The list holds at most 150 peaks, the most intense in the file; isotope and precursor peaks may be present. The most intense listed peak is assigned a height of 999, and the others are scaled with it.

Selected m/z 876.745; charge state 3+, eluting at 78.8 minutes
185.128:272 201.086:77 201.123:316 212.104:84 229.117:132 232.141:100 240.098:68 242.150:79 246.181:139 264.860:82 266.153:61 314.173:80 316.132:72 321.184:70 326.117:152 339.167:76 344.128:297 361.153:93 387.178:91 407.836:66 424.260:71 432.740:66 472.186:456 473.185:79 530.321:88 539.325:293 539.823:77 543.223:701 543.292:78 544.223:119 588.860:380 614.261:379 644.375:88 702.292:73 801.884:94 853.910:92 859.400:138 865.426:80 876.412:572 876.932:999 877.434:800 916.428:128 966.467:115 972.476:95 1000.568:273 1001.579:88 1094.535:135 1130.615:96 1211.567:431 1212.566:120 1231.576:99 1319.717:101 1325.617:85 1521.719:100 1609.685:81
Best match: C[Pyro-carbamidomethyl]SLQAAAILDANDAHQTETSSSQVK, probability 70%
Peaks accounted for:
  246.181 y2+
  865.426 y8+
  966.467 y9+
  1094.535 y10+
  1231.576 y11+
  801.884 y15++
  972.476 y18++
  344.128 b3+
  472.186 b4+
  543.223 b5+
  614.261 b6+
  1211.567 b12+
  326.117 b3-H2O+
  316.132 a3+
  185.128 internal AI
  201.123 internal SL
  229.117 internal LD
  242.150 internal LQ
  473.185 b4+ iso1
  544.223 b5+ iso1
  1212.566 b12+ iso1

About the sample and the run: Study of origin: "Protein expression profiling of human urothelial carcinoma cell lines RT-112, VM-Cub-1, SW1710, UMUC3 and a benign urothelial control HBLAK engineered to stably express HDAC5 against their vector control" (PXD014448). The sample was sourced from Homo sapiens. The sample: strain: VM-CUB-1; material: cultured cells; genotype: HDAC5 overexpression (lentiviral); health: urothelial carcinoma; medium: DMEM GlutaMAX with 10% fetal calf serum. For digestion, trypsin was used. Precursors were fragmented using HCD; instrument: Q Exactive.